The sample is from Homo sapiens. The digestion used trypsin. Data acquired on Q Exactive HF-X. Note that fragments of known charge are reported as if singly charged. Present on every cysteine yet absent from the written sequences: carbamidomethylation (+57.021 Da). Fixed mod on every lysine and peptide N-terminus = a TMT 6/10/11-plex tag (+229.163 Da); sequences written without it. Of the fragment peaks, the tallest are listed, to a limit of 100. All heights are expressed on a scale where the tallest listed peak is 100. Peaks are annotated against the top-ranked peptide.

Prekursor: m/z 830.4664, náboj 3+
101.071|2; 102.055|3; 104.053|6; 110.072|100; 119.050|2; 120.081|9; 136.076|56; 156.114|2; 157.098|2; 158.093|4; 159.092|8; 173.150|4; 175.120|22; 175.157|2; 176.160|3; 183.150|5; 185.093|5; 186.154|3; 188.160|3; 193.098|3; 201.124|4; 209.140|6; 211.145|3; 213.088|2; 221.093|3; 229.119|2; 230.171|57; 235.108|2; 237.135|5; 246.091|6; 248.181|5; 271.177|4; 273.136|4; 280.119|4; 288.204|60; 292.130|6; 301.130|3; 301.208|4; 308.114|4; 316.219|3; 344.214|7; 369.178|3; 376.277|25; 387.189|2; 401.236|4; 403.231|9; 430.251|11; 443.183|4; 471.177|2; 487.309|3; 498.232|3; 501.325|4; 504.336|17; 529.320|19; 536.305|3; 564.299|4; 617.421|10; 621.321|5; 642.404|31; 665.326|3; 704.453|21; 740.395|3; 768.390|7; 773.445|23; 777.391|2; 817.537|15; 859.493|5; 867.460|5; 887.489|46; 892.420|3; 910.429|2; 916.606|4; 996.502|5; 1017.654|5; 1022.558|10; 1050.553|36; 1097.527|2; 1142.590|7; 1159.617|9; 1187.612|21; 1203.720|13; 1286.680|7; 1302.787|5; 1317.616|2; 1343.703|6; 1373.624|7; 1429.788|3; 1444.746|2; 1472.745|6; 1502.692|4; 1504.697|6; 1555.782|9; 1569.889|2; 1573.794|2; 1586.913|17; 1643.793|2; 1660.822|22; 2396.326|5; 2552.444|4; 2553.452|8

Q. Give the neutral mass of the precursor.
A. 2488.377 Da, i.e. (m/z − 1.00728) × 3.

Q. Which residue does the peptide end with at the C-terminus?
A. Lysine, K.

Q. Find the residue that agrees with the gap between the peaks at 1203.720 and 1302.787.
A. The gap amounts to 99.067; the matching residue is valine (V) at residue mass 99.068.

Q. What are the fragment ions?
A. 376.28 y1 +K; 504.34 y2 +Q; 617.42 y3 +L; 704.45 y4 +S; 817.54 y5 +L; 916.61 y6 +V; 1017.65 y7 +T; 1203.72 y9 +GE; 1302.79 y10 +V; 301.21 b1 +A; 430.25 b2 +E; 529.32 b3 +V; 642.40 b4 +I; 773.45 b5 +M; 887.49 b6 +N; 1050.55 b7 +Y; 1187.61 b8 +H; 1286.68 b9 +V; 1343.70 b10 +G; 1472.75 b11 +E; 1573.79 b12 +T; 487.31 y2-NH3; 344.21 y4-NH3^2+; 1555.78 b12-H2O; 501.33 a3; 859.49 a6; 1022.56 a7; 1159.62 a8; 1444.75 a11; 157.10 internal VG; 201.12 internal TV; 209.14 internal HV-CO; 229.12 internal EV; 237.14 internal HV; 246.09 internal MN; 273.14 internal YH-CO; 301.13 internal YH; 387.19 internal VGET; 101.07 Q immonium; 102.06 E immonium; 104.05 M immonium; 110.07 H immonium; 136.08 Y immonium; 230.17 intact tag

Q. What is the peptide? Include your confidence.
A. AEVIMNYHVGETVLSLQK
Est. probability: 0.99